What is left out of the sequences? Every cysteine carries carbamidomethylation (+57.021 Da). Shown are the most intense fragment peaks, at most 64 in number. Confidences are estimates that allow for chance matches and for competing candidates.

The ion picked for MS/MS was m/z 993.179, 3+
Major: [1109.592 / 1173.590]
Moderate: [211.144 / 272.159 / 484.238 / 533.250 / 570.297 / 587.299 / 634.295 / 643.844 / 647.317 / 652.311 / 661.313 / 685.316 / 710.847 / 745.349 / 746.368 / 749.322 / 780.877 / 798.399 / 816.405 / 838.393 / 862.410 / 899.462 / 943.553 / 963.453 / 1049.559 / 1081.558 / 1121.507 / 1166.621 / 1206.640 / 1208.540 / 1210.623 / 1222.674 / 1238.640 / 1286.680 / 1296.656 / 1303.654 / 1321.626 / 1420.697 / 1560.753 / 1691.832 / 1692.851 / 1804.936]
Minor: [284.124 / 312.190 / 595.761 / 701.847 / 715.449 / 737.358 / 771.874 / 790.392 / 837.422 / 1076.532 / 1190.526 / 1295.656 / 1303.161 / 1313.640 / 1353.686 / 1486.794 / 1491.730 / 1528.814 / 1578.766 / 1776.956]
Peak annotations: 211.144 = internal-LP, 272.159 = b3, 312.190 = internal-PIT, 484.238 = b5-H2O, 533.250 = y4, 570.297 = y5-CH4SO, 587.299 = y10++, 634.295 = y5, 643.844 = y11++, 685.316 = b8-H2O, 749.322 = y6, 798.399 = b9-H2O, 816.405 = b9, 862.410 = y7, 899.462 = y8-CH4SO, 963.453 = y8, 1049.559 = y20-CH4SO++, 1076.532 = y9, 1081.558 = y20++, 1109.592 = y10-CH4SO, 1121.507 = b12, 1166.621 = y22++, 1173.590 = y10, 1190.526 = b13-H2O, 1206.640 = y24-CH4SO++, 1208.540 = b13, 1222.674 = y11-CH4SO, 1238.640 = y24++, 1286.680 = y11, 1303.161 = y25++, 1303.654 = y25++ M+1, 1321.626 = b14, 1353.686 = y26++, 1420.697 = b15, 1486.794 = y13, 1491.730 = b16, 1560.753 = b17-H2O, 1578.766 = b17, 1691.832 = b18, 1804.936 = b19
Suggested sequence: SLATEGSGLPADSLVASILPITLDTPM(ox)NR with a sodium ion in place of a proton (+21.982 Da); the site is not settled (prob. 90%)
Protein match: Dihydropteridine reductase (100114241, A0A7M7G7Z3) | Protein's organism: Nasonia vitripennis

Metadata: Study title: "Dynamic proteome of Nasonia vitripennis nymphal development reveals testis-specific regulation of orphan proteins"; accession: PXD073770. The sample was taken from Nasonia vitripennis. Enzyme used for proteolysis: trypsin. MS used: Q Exactive HF.